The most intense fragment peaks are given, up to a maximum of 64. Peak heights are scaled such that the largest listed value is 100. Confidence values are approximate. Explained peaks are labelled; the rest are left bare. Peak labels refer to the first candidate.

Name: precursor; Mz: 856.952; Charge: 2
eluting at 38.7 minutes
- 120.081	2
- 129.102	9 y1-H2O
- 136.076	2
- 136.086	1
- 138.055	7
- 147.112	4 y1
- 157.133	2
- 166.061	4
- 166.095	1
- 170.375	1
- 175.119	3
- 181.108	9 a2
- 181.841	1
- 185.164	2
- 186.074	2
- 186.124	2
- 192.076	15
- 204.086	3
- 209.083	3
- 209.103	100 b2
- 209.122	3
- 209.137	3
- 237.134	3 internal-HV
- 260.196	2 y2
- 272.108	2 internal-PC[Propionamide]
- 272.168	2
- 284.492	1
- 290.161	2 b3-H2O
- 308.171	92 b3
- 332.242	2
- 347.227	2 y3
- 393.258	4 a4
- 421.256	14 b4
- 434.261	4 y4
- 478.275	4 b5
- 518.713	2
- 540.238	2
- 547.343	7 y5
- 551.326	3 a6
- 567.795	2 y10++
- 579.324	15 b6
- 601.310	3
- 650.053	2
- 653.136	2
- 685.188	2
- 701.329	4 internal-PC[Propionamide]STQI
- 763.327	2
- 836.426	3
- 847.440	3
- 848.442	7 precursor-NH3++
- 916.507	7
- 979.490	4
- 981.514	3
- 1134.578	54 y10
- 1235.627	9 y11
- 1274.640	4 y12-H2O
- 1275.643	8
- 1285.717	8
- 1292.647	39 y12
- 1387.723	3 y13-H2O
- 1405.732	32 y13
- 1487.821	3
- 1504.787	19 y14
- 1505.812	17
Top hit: AHVIGTPC[Propionamide]STQISSLK (99%)
Modified residues: propionamide on C8
Chemical formula: C73H125N21O24S
Monoisotopic mass: 1711.8927 Da
Matched intensity: 77%
Backbone bonds with an ion: 10 of 15
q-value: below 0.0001
Protein: Oligodendrocyte-myelin glycoprotein (OMG, P23515)
Protein's organism: Homo sapiens
Neutral mass: 1711.889 Da
Residues the ladder does not order: A1-H2, P7-Q11

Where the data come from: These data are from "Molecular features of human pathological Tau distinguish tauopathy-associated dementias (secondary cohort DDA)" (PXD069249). Organism: Homo sapiens. Sample details: material: brain tissue, Brodmann area 39; extract: sarkosyl-insoluble fraction; clinical group: Pick's disease. enzyme=trypsin. Acquisition: HCD on Q Exactive HF.